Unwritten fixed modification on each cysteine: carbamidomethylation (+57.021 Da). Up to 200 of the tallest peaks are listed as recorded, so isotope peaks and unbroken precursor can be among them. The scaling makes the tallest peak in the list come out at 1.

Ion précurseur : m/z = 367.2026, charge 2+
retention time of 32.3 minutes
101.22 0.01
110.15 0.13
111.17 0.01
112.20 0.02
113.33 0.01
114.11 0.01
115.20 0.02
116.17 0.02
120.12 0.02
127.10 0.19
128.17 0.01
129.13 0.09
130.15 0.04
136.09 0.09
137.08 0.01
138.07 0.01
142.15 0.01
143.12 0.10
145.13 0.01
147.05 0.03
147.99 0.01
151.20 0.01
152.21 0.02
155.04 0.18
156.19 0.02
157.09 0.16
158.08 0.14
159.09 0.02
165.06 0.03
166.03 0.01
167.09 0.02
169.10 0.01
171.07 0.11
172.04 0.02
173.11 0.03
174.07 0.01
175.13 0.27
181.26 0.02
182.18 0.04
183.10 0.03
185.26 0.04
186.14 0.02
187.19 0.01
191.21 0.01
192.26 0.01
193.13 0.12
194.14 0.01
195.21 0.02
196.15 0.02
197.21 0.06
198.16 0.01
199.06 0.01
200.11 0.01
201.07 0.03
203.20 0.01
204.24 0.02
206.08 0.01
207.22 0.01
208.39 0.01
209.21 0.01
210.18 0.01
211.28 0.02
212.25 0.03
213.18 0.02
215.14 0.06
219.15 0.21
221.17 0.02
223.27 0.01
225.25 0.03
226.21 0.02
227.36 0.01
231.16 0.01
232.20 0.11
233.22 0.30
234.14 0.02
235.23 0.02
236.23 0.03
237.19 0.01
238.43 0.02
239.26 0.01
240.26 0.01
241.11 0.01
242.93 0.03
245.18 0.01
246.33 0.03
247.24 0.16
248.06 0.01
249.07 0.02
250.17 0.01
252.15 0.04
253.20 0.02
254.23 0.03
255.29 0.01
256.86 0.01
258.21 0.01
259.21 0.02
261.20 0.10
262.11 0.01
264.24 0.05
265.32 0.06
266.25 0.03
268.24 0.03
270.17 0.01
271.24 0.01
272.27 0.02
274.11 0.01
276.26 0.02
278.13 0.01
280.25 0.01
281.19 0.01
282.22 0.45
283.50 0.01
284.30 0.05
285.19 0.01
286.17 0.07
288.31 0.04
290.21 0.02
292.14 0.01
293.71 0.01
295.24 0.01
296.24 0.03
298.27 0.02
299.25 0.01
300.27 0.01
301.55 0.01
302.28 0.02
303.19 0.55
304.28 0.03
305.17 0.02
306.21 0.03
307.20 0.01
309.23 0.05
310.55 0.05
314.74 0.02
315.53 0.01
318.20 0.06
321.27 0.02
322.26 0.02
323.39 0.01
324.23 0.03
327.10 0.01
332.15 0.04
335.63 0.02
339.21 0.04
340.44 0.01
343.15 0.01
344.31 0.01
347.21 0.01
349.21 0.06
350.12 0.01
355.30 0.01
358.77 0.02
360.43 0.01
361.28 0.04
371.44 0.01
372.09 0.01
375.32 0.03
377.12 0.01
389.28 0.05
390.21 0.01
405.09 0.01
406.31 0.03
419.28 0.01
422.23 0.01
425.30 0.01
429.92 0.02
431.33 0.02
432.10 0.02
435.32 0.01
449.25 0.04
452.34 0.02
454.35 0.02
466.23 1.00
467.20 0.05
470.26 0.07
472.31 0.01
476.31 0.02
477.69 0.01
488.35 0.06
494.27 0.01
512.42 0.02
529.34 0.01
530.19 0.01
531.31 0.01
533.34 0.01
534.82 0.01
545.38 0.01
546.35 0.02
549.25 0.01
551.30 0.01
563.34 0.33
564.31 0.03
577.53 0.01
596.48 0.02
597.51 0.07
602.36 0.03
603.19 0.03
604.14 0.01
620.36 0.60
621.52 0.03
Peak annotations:
175.13 y1
232.20 y2
303.19 y3
466.23 y4
563.34 y5
282.22 y5^2+
620.36 y6
171.07 b2
268.24 b3
157.09 y1-H2O
215.14 y2-NH3
286.17 y3-NH3
449.25 y4-NH3
143.12 a2
136.09 immonium Y
467.20 y4 iso1
564.31 y5 iso1
621.52 y6 iso1
Top hit: LGPYAGR
Probability: 99%
PTMs: none
Elemental formula: C33H52N10O9
Theoretical neutral mass: 732.3919 Da
Share of listed intensity explained: 45%
Bond coverage: 6 of 6
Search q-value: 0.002
Protein: Uncharacterized protein (SPN3US_0115, G5DEK8)
Protein positions: 43-49
Taxon: Salmonella phage
Precursor neutral mass: 732.391 Da

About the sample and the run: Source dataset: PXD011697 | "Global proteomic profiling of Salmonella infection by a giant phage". The biological material was derived from Salmonella phage SPN3US. Sample details: material: cells; medium: M9CA medium with glucose. Digested with trypsin. Acquisition was done on Orbitrap Fusion Lumos. Low-resolution MS/MS; allow 0.5 m/z on fragment masses.